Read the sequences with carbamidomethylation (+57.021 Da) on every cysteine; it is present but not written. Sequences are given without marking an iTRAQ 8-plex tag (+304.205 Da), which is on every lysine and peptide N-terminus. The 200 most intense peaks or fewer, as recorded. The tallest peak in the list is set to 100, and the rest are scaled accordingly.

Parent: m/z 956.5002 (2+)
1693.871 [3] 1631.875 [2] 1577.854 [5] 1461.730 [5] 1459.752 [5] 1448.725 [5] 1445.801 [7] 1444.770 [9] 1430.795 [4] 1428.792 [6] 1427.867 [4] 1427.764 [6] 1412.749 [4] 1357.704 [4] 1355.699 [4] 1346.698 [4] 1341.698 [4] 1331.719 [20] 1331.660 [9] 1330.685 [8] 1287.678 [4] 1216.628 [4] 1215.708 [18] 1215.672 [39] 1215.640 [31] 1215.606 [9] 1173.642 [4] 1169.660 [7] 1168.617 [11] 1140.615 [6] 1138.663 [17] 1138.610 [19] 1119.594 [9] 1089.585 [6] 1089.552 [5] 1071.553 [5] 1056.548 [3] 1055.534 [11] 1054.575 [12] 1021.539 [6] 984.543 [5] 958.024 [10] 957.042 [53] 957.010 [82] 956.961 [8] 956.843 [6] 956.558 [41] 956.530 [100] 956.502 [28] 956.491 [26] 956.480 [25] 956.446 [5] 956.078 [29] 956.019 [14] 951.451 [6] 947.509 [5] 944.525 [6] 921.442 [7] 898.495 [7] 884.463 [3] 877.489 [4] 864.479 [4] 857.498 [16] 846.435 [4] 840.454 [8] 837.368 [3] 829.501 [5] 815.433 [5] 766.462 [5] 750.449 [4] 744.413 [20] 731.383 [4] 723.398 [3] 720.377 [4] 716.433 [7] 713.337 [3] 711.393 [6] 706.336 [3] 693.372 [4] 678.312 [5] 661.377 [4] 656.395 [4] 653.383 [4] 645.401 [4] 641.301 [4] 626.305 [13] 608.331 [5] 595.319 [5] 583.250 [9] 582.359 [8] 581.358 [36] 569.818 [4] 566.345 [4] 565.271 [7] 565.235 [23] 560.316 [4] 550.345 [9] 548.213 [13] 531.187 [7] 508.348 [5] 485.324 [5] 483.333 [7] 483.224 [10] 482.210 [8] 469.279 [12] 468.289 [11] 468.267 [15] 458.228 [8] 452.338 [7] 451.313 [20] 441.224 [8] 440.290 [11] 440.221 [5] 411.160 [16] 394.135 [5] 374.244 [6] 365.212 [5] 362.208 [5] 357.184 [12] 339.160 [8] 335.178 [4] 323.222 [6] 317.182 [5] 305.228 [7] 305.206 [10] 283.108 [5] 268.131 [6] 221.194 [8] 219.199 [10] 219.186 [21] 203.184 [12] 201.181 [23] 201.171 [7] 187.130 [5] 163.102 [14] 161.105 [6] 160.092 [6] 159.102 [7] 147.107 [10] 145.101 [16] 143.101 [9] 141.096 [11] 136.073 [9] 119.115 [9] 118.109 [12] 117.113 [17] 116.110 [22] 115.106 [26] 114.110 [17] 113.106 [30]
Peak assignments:
113.106,tag reporter
114.110,tag reporter
115.106,tag reporter
116.110,tag reporter
117.113,tag reporter
118.109,tag reporter
119.115,tag reporter
136.073,immonium Y
440.290,a(1)
451.313,y(1)
468.267,b(1)
581.358,b(2)
582.359,b(2) M+1
711.393,y(3)
716.433,a(3)
744.413,b(3)
829.501,a(4)
840.454,y(4)
857.498,b(4)
944.525,b(5)
947.509,precursor-H2O++
951.451,y(5)-NH3
1054.575,b(6)-H2O
1055.534,y(6)
1168.617,y(7)
1330.685,b(8)
1331.660,y(8)
1427.764,y(9)-NH3
1444.770,y(9)
1461.730,b(9)
Peptide call: YIYISQEEMK
ID confidence: near certain
Other possibilities: -
Modified residues: only the fixed ones; Formula: C73[13C]14H138N18[15N]2O25S; Theoretical neutral mass: 1911.0273 Da; Mass error: -21.7 ppm; Matched intensity: 23%; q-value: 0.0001

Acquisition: Species of origin: Arachis hypogaea. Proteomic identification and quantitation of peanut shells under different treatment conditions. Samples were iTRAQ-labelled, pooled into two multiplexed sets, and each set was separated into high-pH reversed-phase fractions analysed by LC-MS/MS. Cleavage enzyme: trypsin. Measurements were performed with TripleTOF 5600 as the instrument.